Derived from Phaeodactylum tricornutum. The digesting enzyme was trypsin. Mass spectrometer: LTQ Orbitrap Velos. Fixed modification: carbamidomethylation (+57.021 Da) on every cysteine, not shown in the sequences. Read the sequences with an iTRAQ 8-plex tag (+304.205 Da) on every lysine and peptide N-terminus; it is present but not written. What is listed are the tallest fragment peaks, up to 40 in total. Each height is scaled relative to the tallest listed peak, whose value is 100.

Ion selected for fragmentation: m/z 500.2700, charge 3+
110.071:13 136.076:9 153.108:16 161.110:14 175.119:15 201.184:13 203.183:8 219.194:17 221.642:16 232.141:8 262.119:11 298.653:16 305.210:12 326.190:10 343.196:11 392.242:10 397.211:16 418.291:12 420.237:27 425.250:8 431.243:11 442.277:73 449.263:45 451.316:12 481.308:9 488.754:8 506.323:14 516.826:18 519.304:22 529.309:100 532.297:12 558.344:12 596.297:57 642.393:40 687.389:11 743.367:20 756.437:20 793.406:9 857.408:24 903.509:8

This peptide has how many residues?
11 residues in total.

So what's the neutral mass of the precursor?
In daltons, 1497.788, from (m/z − 1.00728) × 3.

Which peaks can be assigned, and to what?
m/z 175.119: y1
m/z 221.642: y4^2
m/z 232.141: y2
m/z 262.119: FN internal
m/z 305.210: tag ion
m/z 392.242: b1
m/z 425.250: y4-NH3
m/z 442.277: y4
m/z 449.263: b2
m/z 529.309: y5
m/z 596.297: b3
m/z 642.393: y6
m/z 743.367: b4
m/z 756.437: y7
m/z 857.408: b5
m/z 903.509: y8

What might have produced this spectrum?
#1 SGM(+15.99)FNISPIGR (prob. 0.99)

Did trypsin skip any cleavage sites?
None present.